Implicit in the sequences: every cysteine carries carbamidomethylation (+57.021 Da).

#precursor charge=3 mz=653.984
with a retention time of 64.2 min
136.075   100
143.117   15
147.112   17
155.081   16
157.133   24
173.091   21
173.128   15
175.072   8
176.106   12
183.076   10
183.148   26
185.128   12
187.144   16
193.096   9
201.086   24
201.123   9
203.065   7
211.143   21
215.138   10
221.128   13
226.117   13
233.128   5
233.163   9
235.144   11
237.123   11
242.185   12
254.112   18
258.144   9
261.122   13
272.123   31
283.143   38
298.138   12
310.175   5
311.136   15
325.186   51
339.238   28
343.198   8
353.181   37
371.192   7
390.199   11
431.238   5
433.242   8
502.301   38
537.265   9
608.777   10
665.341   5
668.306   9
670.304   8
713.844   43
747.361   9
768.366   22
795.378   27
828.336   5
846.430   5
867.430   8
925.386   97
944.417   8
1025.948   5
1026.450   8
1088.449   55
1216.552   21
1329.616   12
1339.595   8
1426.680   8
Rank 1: EAAVYPLKYPCMFNEK
Confidence: 99%
Close rivals: none close
Calculated monoisotopic mass: 1958.9270 Da
Explained intensity: 63%
Backbone bonds with an ion: 13 of 15
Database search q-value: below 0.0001
Observed mass: 1958.930 Da
Peak assignments: 136.075 -> imm. Y, 147.112 -> y1, 173.091 -> a2, 183.076 -> b2-H2O, 183.148 -> int PL-CO, 201.086 -> b2, 211.143 -> int PL, 233.128 -> int YP-CO, 242.185 -> int LK, 254.112 -> b3-H2O, 258.144 -> y2-H2O, 261.122 -> int YP, 272.123 -> b3, 339.238 -> int PLK, 343.198 -> a4, 353.181 -> b4-H2O, 371.192 -> b4, 390.199 -> y3, 502.301 -> int YPLK, 537.265 -> y4, 608.777 -> y9(2+), 668.306 -> y5, 713.844 -> y11(2+), 795.378 -> y12(2+), 828.336 -> y6, 925.386 -> y7, 1088.449 -> y8, 1216.552 -> y9, 1329.616 -> y10, 1426.680 -> y11
Further peaks fit a co-eluting peptide: FYVTIENNDVSSYHFK (3+, m/z 654.98): 311.136 -> b2, 431.238 -> y3, 768.366 -> y6, 867.430 -> y7, 1339.595 -> y11

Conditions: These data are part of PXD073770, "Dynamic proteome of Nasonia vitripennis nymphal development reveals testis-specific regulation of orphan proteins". Sample species: Nasonia vitripennis. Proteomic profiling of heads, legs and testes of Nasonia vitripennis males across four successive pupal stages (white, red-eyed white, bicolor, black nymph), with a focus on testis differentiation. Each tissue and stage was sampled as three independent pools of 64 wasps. The protease here was trypsin. The measurements were made on Q Exactive HF.